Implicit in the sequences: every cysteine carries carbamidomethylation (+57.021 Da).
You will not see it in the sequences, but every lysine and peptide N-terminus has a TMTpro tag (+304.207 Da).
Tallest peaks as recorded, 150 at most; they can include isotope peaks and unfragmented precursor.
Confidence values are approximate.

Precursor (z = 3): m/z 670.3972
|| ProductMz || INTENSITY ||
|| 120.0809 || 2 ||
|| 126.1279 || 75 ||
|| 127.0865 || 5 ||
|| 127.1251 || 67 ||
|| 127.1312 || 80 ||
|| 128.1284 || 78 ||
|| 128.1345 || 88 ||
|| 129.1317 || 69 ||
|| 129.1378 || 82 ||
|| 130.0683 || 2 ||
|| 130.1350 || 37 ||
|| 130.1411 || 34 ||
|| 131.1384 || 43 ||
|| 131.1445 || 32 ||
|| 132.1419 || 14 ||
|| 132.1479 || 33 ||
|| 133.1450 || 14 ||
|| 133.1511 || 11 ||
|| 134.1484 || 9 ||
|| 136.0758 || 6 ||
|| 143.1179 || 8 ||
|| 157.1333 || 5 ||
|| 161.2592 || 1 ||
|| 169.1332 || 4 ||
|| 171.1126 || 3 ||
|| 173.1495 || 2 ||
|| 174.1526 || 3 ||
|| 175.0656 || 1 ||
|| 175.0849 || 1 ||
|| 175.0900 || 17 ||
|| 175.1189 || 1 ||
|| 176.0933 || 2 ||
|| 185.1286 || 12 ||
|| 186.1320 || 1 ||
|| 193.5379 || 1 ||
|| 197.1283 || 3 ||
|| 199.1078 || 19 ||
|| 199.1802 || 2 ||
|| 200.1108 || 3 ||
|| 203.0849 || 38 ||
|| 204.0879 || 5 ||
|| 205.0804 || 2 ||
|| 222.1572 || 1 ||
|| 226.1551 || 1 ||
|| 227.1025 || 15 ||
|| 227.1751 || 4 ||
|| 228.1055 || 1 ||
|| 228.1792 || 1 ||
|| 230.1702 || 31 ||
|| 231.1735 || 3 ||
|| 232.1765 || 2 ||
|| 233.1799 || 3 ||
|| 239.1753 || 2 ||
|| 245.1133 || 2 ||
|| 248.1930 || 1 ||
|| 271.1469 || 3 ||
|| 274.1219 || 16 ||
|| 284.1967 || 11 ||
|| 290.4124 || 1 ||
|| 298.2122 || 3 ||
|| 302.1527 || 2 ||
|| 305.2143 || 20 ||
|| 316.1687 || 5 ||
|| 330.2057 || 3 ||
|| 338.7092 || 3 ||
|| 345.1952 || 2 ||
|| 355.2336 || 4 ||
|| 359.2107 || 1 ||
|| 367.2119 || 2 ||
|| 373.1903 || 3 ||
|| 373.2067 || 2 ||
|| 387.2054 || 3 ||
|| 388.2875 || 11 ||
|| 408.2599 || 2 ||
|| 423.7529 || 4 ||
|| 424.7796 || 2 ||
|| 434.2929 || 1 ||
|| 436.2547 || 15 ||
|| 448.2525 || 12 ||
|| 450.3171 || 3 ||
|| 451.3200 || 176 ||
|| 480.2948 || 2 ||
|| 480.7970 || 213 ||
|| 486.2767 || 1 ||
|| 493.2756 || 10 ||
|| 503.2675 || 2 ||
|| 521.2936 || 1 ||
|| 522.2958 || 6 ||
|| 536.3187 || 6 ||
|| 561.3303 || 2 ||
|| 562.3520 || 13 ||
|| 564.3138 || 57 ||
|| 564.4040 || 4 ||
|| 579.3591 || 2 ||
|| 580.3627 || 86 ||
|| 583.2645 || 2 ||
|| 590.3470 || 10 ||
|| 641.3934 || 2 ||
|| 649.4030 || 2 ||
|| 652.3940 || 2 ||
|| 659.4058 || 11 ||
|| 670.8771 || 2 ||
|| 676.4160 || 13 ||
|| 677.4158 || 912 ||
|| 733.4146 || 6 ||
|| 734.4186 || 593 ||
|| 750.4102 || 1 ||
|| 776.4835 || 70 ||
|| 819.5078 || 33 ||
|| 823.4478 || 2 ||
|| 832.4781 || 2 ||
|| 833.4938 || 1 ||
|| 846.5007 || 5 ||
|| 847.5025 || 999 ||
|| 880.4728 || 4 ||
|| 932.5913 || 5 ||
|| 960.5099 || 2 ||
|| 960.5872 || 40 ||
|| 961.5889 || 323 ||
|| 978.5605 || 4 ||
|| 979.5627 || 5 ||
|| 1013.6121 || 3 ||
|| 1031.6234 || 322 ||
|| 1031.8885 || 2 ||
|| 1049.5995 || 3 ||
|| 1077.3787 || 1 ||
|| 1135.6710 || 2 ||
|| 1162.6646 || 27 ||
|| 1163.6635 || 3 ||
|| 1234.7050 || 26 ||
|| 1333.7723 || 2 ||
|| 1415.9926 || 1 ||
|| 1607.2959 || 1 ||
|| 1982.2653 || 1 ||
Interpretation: MGALGLLAMAVPEK (prob. 99%)
PTMs: only the fixed ones
Elemental formula: C78[13C]14H159N17[15N]4O23S2
Share of listed intensity explained: 85%
Bond coverage: 12 of 13
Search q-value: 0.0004
Source protein: Short-chain specific acyl-CoA dehydrogenase, mitochondrial (ACADS, A0A9F5IRZ8)
Measured neutral mass: 2008.170 Da
Order not fixed by the main ion series: L4-G5
Peaks accounted for: reporter (126.1279), reporter (127.1251), reporter (127.1312), reporter (128.1284), reporter (128.1345), reporter (129.1317), reporter (129.1378), reporter (130.1350), reporter (130.1411), reporter (131.1384), reporter (131.1445), reporter (132.1419), reporter (132.1479), reporter (133.1450), reporter (133.1511), reporter (134.1484), LG-CO internal (143.1179), AL-CO internal (157.1333), VP-CO internal (169.1332), LG internal (171.1126), AM-CO internal (175.0900), AM-CO internal isotope (176.0933), AL internal (185.1286), AL internal isotope (186.1320), VP internal (197.1283), PE-CO internal (199.1078), LL-CO internal (199.1802), PE-CO internal isotope (200.1108), AM internal (203.0849), AM internal isotope (204.0879), PE internal (227.1025), LL internal (227.1751), PE internal isotope (228.1055), LL internal isotope (228.1792), AMA internal (274.1219), LGL internal (284.1967), LLA internal (298.2122), MAV internal (302.1527), whole tag (305.2143), LAM internal (316.1687), y_3-H2O 2+ (330.2057), ALGL internal (355.2336), AMAV internal (373.1903), LAMA internal (387.2054), a_1 (408.2599), y_1-NH3 (434.2929), b_1 (436.2547), y_1 (451.3200), b_2 (493.2756), a_3 (536.3187), y_2-H2O (562.3520), b_3 (564.3138), y_2 (580.3627), y_3-H2O (659.4058), y_3 (677.4158), b_5 (734.4186), y_4 (776.4835), a_6 (819.5078), b_6 (847.5025), a_7 (932.5913), b_7 (960.5872), y_6 (978.5605), b_8-H2O (1013.6121), b_8 (1031.6234), y_7 (1049.5995), b_9 (1162.6646), b_9 isotope (1163.6635)

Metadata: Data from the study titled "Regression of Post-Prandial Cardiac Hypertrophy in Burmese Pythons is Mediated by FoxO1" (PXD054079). The sample comes from Python bivittatus. Enzyme used for proteolysis: trypsin. The spectra were recorded on Q Exactive HF-X. Note that fragments of known charge are reported as if singly charged.